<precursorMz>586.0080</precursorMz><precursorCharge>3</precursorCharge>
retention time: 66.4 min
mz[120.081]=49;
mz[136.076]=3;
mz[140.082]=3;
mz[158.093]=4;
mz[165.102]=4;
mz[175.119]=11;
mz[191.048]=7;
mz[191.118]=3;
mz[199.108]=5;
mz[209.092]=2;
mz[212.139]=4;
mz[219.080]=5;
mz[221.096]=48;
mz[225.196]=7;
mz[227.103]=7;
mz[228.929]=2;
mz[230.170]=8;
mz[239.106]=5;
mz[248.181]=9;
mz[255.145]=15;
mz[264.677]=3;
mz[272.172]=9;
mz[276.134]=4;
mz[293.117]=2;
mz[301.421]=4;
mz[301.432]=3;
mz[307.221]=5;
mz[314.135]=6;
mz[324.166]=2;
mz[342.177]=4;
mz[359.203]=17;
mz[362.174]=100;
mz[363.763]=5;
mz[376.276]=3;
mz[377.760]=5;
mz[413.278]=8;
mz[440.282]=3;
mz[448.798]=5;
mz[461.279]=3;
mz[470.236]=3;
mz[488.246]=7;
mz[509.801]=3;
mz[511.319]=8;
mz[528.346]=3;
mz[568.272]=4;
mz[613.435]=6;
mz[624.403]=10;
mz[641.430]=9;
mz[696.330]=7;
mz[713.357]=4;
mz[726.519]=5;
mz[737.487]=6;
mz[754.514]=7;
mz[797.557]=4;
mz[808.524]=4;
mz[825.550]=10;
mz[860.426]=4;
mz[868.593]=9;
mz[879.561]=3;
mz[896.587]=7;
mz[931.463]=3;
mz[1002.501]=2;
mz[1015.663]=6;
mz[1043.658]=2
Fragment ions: 175.119 [y1 +R], 272.172 [y2 +P], 359.203 [y3 +S], 488.246 [y4 +E], 713.357 [y6 +QP], 860.426 [y7 +F], 931.463 [y8 +A], 1002.501 [y9 +A], 528.346 [b3 +[+229.1629]-RAA], 264.677 [b3(2+)], 641.430 [b4 +L], 754.514 [b5 +L], 377.760 [b5(2+)], 825.550 [b6 +A], 413.278 [b6(2+)], 896.587 [b7 +A], 448.798 [b7(2+)], 1043.658 [b8 +F], 158.093 [y1-NH3], 255.145 [y2-NH3], 342.177 [y3-NH3], 470.236 [y4-H2O], 568.272 [y5-NH3], 696.330 [y6-NH3], 440.282 [b2-NH3], 511.319 [b3-NH3], 624.403 [b4-NH3], 737.487 [b5-NH3], 808.524 [b6-NH3], 879.561 [b7-NH3], 613.435 [a4], 726.519 [a5], 797.557 [a6], 868.593 [a7], 1015.663 [a8], 199.108 [PE-CO internal], 209.092 [PE-H2O internal], 227.103 [PE internal], 276.134 [FQ internal], 314.135 [PES internal], 120.081 [F immonium], 230.170 [intact tag]
Peptide: [+229.1629]-RAALLAAFQPESPR - 99%
Chemical formula: C76[13C]4H131N22[15N]O21
Calculated monoisotopic mass: 1754.9994 Da
Precursor mass error: +1.6 ppm
Matched intensity: 57%
Backbone bonds with an ion: 10 of 13
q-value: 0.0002

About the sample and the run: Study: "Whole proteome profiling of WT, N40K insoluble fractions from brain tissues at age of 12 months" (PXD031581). The material is from Mus musculus. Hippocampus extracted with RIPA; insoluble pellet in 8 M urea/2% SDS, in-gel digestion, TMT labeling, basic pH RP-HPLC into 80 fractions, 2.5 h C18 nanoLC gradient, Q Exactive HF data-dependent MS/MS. The sample: run type: fraction series; material: hippocampus; time: 12 months of age; extract: RIPA-insoluble fraction (8 M urea, 2% SDS); tmt mix: wild type and N40K transgenic; fraction: 25. Protease used: trypsin. The measurements used Q Exactive HF as the mass spectrometer and HCD for fragmentation.